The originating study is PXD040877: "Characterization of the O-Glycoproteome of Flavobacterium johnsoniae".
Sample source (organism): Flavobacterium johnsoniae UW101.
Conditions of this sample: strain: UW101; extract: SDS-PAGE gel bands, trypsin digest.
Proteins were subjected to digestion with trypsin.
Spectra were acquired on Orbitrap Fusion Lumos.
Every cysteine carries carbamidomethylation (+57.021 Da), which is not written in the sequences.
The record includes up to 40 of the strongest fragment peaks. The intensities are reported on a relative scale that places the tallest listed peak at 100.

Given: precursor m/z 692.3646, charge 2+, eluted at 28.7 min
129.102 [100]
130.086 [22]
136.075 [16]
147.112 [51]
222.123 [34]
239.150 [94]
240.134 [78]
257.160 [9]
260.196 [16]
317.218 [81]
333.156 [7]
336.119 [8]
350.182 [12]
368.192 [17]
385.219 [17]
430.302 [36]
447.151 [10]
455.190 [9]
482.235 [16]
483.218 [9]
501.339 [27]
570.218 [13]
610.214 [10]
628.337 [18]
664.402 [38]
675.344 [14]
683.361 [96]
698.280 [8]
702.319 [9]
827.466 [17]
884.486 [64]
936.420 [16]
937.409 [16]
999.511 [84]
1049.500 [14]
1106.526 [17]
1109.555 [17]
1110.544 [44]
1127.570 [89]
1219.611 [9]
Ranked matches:
1. QKQDGYYAIGIK (confident)
PTMs: none; Elemental formula: C63H98N16O19; Error: -3.4 ppm; Explained intensity: 91%; Backbone bonds with an ion: 11 of 11; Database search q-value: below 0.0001; Protein's organism: Flavobacterium johnsoniae
Identified fragments:
129.102 y1-H2O
130.086 y1-NH3
136.075 imm(Y)
147.112 y1
239.150 b2-H2O
240.134 b2-NH3
257.160 b2
260.196 y2
317.218 y3
336.119 int(DGY)
368.192 b3-NH3
385.219 b3
430.302 y4
455.190 int(GYYA)
482.235 b4-H2O
483.218 b4-NH3
501.339 y5
628.337 y11++
664.402 y6
683.361 parent-H2O++
702.319 b6-H2O
827.466 y7
884.486 y8
936.420 b8-H2O
937.409 b8-NH3
999.511 y9
1049.500 b9-H2O
1106.526 b10-H2O
1109.555 y10-H2O
1110.544 y10-NH3
1127.570 y10
1219.611 b11-H2O